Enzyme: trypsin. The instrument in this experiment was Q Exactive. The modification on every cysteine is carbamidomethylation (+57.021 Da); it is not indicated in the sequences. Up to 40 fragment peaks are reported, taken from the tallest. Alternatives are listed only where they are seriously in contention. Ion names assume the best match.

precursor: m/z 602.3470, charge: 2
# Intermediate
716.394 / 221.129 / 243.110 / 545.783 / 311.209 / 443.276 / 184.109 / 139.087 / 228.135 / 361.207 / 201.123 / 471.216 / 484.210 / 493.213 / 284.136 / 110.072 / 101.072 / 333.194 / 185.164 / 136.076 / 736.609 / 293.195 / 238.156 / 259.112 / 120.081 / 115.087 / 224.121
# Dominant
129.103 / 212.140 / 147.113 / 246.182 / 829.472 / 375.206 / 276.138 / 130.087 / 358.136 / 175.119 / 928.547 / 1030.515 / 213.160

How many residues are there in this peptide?
Length: 10 residues.

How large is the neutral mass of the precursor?
That works out to 1202.679 Da: (m/z − 1.00728) × 2.

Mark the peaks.
- y1-H2O, 129.103
- b2-CH4SO, 212.140
- y1, 147.113
- y2, 246.182
- y7, 829.472
- b3, 375.206
- b2, 276.138
- y1-NH3, 130.087
- int. NQD, 358.136
- y8, 928.547
- y6, 716.394
- b3-CH4SO, 311.209
- y3, 361.207
- int. LNQD, 471.216
- immonium Q, 101.072
- b2-NH3, 259.112

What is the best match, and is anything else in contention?
#1 M[Oxidation]KVILNQDVK (confidence 99%)